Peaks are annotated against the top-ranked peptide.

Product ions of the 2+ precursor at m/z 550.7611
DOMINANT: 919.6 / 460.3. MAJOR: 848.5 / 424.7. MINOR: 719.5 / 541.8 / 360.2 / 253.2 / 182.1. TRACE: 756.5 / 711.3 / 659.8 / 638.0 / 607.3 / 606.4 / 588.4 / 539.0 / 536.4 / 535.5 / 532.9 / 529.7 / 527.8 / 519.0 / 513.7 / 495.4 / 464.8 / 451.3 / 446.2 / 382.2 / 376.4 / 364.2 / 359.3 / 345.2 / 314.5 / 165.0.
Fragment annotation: 165.0 y1-NH3 | 182.1 y1 | 253.2 y2 | 364.2 y3-H2O | 382.2 y3 | 541.8 prec-H2O++ | 606.4 b3 | 607.3 b3 M+1 | 719.5 b4 | 848.5 b5 | 919.6 b6
Suggested sequence: [+229.1629]-ESC[+57.0215]LEAY
Match confidence: 99%
PTMs: a TMT 6/10/11-plex tag on the N-terminus and carbamidomethylation on C3; Theoretical neutral mass: 1099.5059 Da; Observed mass: 1099.508 Da; Termini: one end was not made by the enzyme

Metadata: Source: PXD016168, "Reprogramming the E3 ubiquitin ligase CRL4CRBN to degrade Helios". The sample was obtained from Homo sapiens. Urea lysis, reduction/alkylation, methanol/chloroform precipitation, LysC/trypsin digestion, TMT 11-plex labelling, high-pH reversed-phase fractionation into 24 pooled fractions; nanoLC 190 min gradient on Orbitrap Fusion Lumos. Proteolytic enzyme: trypsin. Setup: Orbitrap Fusion Lumos, CID. The fragment scans are low resolution (about ±0.5 m/z).